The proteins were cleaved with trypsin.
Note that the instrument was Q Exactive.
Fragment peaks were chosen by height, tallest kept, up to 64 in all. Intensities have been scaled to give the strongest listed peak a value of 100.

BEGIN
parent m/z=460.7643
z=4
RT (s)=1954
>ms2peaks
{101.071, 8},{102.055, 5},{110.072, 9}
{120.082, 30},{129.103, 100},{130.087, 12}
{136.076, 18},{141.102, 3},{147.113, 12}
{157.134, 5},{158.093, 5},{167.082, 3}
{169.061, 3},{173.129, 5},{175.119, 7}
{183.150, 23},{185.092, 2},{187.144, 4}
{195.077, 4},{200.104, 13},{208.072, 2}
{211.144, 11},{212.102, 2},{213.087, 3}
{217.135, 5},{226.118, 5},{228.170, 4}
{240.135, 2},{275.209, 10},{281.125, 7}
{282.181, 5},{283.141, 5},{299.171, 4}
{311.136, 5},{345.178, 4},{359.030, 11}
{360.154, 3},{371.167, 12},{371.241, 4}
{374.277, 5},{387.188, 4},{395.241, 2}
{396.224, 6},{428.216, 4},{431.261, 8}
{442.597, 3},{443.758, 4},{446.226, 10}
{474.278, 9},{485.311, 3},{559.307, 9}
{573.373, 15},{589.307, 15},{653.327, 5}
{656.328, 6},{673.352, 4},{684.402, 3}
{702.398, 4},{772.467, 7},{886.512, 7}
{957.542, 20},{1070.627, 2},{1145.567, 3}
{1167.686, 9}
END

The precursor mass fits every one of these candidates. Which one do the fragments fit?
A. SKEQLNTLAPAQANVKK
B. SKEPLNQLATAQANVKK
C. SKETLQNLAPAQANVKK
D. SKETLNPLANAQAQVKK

D = SKETLNPLANAQAQVKK. Matched b and y ions: 5 for A, 4 for B, 6 for C and 14 for D.

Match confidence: very strong, 99%
Peak labels: y1-H2O = 129.103, y9 = 957.542, y5 = 573.373, y1 = 147.113, y1-NH3 = 130.087, b4 = 446.226, y2 = 275.209, y11 = 1167.686, b5 = 559.307, immonium Q = 101.071, y7 = 772.467, y8 = 886.512, b6-NH3 = 656.328, NPLA internal = 396.224, immonium E = 102.055, y3 = 374.277, PLA internal = 282.181, b3 = 345.178, LAN internal = 299.171, b4-H2O = 428.216, y8(2+) = 443.758, b6 = 673.352, y4-NH3 = 485.311, y6-NH3 = 684.402, y10 = 1070.627